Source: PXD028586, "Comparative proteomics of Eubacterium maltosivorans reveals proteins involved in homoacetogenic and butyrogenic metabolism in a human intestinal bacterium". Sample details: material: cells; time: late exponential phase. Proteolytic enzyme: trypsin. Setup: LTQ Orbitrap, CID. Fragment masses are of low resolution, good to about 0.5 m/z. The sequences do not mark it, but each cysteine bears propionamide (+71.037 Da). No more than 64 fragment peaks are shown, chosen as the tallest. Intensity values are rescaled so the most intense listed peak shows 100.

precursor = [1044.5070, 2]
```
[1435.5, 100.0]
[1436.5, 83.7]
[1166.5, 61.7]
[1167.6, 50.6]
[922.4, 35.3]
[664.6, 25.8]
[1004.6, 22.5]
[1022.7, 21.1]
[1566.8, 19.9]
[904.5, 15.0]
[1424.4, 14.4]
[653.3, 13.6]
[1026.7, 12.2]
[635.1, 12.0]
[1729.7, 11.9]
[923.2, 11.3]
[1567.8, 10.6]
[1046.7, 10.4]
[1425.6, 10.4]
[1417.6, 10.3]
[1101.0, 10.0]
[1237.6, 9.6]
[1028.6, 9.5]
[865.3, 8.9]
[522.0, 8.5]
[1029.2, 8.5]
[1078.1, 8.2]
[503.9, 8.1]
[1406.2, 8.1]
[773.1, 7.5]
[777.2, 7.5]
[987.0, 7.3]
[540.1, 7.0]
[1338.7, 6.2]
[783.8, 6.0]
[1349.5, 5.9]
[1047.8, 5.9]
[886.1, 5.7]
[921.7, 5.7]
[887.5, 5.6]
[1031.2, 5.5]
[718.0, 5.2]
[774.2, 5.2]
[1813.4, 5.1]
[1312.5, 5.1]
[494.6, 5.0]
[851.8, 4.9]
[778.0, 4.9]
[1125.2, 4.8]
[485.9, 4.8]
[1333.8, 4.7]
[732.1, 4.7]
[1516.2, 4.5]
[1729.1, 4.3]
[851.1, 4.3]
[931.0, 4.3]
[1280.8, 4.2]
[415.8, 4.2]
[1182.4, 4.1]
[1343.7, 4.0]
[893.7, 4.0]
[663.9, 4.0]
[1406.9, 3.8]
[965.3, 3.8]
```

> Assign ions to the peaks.
- b5, 522.0
- b6-H2O, 635.1
- b6, 653.3
- b7-H2O, 732.1
- y7, 777.2
- y14²⁺, 783.8
- y15²⁺, 865.3
- b9-H2O, 904.5
- b9, 922.4
- b9 iso1, 923.2
- y10, 1166.5
- y10 iso1, 1167.6
- b11, 1182.4
- y11, 1237.6
- y12, 1338.7
- y13-H2O, 1417.6
- b13, 1424.4
- b13 iso1, 1425.6
- y13, 1435.5
- y13 iso1, 1436.5
- y14, 1566.8
- y14 iso1, 1567.8
- y15, 1729.7

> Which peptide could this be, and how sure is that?
1. SAISYMPTAPYELPYEGAK - very high

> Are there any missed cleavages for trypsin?
Zero missed sites.

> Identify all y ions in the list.
y7, y10, y11, y12, y13, y14 and y15.

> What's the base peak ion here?
m/z 1435.5 = y13; the last 13 residues (PTAPYELPYEGAK), charge 1+.

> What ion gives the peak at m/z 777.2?
mz=777.2; ion=y7; description=the last 7 residues (LPYEGAK), charge 1+